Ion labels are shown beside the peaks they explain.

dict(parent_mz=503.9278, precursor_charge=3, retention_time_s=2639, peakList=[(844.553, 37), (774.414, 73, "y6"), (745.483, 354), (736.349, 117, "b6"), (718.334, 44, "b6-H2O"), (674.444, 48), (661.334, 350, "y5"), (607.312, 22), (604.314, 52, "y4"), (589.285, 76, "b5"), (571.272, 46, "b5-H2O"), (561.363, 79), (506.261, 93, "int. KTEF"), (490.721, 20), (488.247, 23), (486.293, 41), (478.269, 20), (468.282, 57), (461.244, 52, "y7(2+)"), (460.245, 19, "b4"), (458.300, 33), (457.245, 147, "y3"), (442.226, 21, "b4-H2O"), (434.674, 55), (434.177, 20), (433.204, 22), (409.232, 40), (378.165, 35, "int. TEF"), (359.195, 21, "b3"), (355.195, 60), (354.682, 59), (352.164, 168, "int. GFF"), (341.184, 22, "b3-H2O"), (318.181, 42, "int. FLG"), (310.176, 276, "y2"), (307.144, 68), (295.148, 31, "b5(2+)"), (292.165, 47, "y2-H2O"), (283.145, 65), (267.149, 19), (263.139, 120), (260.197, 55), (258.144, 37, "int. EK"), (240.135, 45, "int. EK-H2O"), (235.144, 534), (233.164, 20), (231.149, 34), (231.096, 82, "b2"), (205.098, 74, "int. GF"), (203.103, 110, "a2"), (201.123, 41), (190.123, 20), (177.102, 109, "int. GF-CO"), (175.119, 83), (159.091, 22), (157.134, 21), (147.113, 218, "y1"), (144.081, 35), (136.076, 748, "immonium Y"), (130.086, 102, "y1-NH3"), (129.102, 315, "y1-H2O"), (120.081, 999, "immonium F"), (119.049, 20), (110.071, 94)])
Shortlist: {"TEKTEFLGFFYK": "99%"}
Chemical formula: C74H104N14O20
Precursor error: +4.3 ppm
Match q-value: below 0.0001
Protein match: Serine/threonine-protein phosphatase 4 regulatory subunit 3A (PPP4R3A, Q6IN85)
Protein positions: 468-479
Species: Homo sapiens

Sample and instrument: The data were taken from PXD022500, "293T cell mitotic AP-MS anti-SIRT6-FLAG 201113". The sample analysed here came from Homo sapiens. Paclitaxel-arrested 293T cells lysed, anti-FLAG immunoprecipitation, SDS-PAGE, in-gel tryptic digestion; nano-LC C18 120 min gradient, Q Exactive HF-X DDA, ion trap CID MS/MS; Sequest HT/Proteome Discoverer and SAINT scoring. Recorded for this sample: strain: HEK293T; material: cells; treatment: paclitaxel (mitotic arrest); time: mitosis; medium: DMEM with 10% fetal bovine serum; extract: anti-FLAG immunoprecipitation, in-gel digest. Digestion protease: trypsin. Fragmentation by HCD.